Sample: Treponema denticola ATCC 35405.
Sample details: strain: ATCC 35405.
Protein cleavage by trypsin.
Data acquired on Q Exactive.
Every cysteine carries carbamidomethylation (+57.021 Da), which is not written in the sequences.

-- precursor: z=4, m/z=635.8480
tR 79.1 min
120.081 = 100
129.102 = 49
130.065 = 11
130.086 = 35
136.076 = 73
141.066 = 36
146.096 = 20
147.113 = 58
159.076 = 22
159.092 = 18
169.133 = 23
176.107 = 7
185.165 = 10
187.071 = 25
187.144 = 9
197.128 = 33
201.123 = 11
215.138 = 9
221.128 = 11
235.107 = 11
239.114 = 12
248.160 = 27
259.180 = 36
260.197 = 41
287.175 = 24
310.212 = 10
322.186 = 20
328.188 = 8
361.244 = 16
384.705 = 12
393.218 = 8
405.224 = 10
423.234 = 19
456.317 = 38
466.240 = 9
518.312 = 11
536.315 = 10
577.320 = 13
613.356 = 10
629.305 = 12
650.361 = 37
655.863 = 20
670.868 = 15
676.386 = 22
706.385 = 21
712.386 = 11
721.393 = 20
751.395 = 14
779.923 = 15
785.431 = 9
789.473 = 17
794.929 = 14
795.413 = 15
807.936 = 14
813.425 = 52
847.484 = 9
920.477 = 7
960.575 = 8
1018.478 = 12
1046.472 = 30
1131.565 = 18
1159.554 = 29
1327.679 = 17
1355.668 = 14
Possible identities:
  AIHTLNYILSQMDREWLPVIK, very strong, 99%
Mods: none | Elemental formula: C117H186N30O31S | Error: +0.3 ppm | Matched intensity: 40% | Protein match: 2,3-bisphosphoglycerate-dependent phosphoglycerate mutase (gpmA, Q73M14) | Residues: 60-80 | Protein's organism: Treponema denticola | Observed mass: 2539.363 Da
Peak labels:
mz,ion
129.102,y1-H2O
130.086,y1-NH3
136.076,immonium Y
147.113,y1
159.092,immonium W
260.197,y2
310.212,int. LPV
322.186,b3
405.224,b4-H2O
423.234,b4
456.317,y4
466.240,int. HTLN
518.312,b5-H2O
536.315,b5
650.361,b6
751.395,y12 2+
785.431,a7
795.413,b7-H2O
807.936,y13 2+
813.425,b7